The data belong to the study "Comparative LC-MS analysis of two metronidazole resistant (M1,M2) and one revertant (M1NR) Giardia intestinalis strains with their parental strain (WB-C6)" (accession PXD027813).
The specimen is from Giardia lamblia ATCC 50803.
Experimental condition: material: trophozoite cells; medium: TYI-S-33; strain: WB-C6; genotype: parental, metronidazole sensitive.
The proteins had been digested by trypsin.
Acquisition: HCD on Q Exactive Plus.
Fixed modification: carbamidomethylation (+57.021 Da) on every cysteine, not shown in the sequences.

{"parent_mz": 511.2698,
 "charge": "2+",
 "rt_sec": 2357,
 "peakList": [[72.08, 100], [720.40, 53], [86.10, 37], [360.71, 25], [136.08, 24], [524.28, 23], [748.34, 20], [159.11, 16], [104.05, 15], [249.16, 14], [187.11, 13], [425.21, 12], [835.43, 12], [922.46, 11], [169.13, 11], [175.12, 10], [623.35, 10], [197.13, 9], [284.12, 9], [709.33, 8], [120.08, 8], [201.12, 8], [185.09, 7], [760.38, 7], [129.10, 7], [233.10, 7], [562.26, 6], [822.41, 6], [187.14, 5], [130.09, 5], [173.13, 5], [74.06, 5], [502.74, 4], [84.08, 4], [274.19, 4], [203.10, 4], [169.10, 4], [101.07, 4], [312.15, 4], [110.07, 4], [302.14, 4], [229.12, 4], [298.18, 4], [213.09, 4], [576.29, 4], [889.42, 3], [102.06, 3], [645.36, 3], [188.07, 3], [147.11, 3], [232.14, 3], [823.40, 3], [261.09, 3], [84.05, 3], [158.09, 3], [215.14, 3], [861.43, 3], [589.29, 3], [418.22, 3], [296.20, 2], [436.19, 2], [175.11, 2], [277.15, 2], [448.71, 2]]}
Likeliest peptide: VSDPVVSYR
Assignment confidence: 99%
Theoretical neutral mass: 1020.5240 Da; Precursor mass error: +1.0 ppm; Intensity explained: 59%; From protein: Elongation factor 2 (GL50803_0017570, A8BU59); Protein's organism: Giardia intestinalis; Order not shown by the fragments: S7-Y8
Matched peaks:
m/z 175.12: y1
m/z 425.21: y3
m/z 524.28: y4
m/z 623.35: y5
m/z 720.40: y6
m/z 360.71: y6^2
m/z 835.43: y7
m/z 418.22: y7^2
m/z 922.46: y8
m/z 187.11: b2
m/z 302.14: b3
m/z 158.09: y1-17
m/z 169.10: b2-18
m/z 284.12: b3-18
m/z 159.11: a2
m/z 169.13: int. PV-28
m/z 185.09: int. DP-28
m/z 197.13: int. PV
m/z 213.09: int. DP
m/z 296.20: int. PVV
m/z 72.08: imm. V
m/z 136.08: imm. Y